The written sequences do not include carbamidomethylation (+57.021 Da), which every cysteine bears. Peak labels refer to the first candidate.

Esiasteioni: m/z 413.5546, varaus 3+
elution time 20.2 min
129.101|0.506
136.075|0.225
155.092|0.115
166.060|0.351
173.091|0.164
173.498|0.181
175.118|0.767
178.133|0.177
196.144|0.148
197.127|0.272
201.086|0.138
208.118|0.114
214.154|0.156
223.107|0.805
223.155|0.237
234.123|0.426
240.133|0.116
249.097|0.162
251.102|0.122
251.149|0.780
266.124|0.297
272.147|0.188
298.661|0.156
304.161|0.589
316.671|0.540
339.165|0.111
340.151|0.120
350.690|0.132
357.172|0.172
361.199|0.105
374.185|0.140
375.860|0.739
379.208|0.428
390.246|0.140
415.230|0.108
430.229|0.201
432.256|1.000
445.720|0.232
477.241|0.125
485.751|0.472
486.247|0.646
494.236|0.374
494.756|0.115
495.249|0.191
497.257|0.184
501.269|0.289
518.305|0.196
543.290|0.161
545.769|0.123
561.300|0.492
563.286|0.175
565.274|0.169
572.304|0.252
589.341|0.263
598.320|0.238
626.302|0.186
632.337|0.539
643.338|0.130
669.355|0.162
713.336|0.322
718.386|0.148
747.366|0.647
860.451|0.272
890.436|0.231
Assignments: 173.091 is AE-CO internal; 175.118 is y1; 201.086 is AE internal; 208.118 is y3-NH3++; 223.155 is a2; 251.149 is b2; 266.124 is HQ internal; 272.147 is y4-H2O++; 304.161 is y2; 316.671 is y5++; 361.199 is b3-H2O; 374.185 is y6++; 375.860 is y9+++; 379.208 is b3; 415.230 is y3-NH3; 432.256 is y3; 485.751 is y8-H2O++; 486.247 is y8-NH3++; 494.236 is HQLD internal; 494.756 is y8++; 543.290 is y4-H2O; 561.300 is y4; 563.286 is y9++; 632.337 is y5; 747.366 is y6; 860.451 is y7
Peptide call: LHQLDAEKER
Reliability: 0.99
Next best: none close
Elemental formula: C52H87N17O18; Monoisotopic mass: 1237.6415 Da; Precursor mass error: +0.4 ppm; Bond coverage: 9 of 9; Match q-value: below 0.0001; Taxon: Mus musculus; Stretches of unproven order: none

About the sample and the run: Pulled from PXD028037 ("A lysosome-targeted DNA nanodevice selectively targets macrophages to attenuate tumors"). The material is from Mus musculus. Protein digestion was performed with trypsin. How were the spectra acquired? On Orbitrap Fusion Lumos, using HCD.